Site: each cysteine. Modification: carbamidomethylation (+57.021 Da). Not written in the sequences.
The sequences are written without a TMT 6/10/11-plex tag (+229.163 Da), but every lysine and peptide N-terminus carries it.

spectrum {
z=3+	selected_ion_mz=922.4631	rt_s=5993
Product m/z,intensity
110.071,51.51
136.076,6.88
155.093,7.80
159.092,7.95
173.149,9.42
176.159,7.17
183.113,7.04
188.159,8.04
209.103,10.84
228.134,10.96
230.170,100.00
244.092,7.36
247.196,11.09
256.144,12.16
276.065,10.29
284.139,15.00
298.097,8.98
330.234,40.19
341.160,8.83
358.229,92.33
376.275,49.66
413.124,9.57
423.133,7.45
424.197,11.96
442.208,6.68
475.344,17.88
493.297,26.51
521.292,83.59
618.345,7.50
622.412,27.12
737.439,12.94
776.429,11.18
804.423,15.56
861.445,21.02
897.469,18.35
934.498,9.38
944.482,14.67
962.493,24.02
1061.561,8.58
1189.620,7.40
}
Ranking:
- QYPWGTVQVENEAHCDFVK - 0.99
PTMs: only the fixed ones | Formula: C119[13C]8H187N29[15N]2O36S | Precursor error: -0.4 ppm | Backbone bonds with an ion: 13 of 18 | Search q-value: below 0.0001 | Source protein: Septin-6 (Septin6, Q9R1T4) | Taxon: Mus musculus | Residues the ladder does not order: V9-H14
Matched peaks: 110.07 (immonium H) | 136.08 (immonium Y) | 159.09 (immonium W) | 209.10 (int. AH) | 228.13 (int. VQ) | 230.17 (cleaved tag) | 244.09 (int. EN) | 256.14 (int. PW-CO) | 276.07 (int. CD) | 284.14 (int. PW) | 298.10 (int. HC) | 330.23 (a1) | 341.16 (int. PWG) | 358.23 (b1) | 376.28 (y1) | 413.12 (int. HCD) | 423.13 (int. CDF) | 442.21 (int. PWGT) | 475.34 (y2) | 493.30 (a2) | 521.29 (b2) | 618.35 (b3) | 622.41 (y3) | 737.44 (y4) | 776.43 (a4) | 804.42 (b4) | 861.45 (b5) | 897.47 (y5) | 934.50 (a6) | 944.48 (b6-H2O) | 962.49 (b6) | 1061.56 (b7) | 1189.62 (b8)

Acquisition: The origin of the sample is Mus musculus. Experimental condition: strain: C57BL/6J background; material: hippocampus; time: postnatal day 20; extract: total proteome (phospho-enrichment flow-through), high-pH reversed-phase fraction; tmt mix: 5 control and 5 Ndr1/2 double knockout hippocampi; fraction: high-pH fraction 4. Protein digestion was performed with trypsin. Fragmentation was carried out by HCD, with Orbitrap Eclipse as the instrument.